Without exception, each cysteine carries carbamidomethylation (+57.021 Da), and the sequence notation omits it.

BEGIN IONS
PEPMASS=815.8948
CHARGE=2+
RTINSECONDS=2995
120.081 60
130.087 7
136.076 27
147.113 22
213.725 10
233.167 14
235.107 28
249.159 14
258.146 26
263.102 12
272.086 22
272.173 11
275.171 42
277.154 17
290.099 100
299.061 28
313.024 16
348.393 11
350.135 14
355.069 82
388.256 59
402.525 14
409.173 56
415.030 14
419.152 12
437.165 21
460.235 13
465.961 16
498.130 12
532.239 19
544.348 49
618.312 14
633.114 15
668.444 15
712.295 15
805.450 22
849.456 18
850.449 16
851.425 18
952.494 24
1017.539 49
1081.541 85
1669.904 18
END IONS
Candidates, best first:
1. SSDFLEM[Oxidation]NFGVLQK - very strong, 99%
Modifications: oxidation on M7 | Calculated monoisotopic mass: 1629.7709 Da | Share of listed intensity explained: 63% | Cleavages seen: 9 of 13 | From protein: Kelch repeat and BTB domain-containing protein 3 (KBTBD3, Q8NAB2)
Annotation: 120.08 (immonium F), 130.09 (y1-NH3), 147.11 (y1), 235.11 (internal-DF-CO), 258.15 (y2-NH3), 263.10 (internal-DF), 272.09 (b3-H2O), 275.17 (y2), 290.10 (b3), 350.14 (internal-SDF), 388.26 (y3), 409.17 (a4), 419.15 (b4-H2O), 437.17 (b4), 532.24 (b5-H2O), 544.35 (y5), 805.45 (y7), 952.49 (y8), 1017.54 (y9-CH4SO), 1081.54 (y9)

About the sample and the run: The sample analysed here came from Homo sapiens. Enzyme: trypsin. Peptides were fragmented with HCD.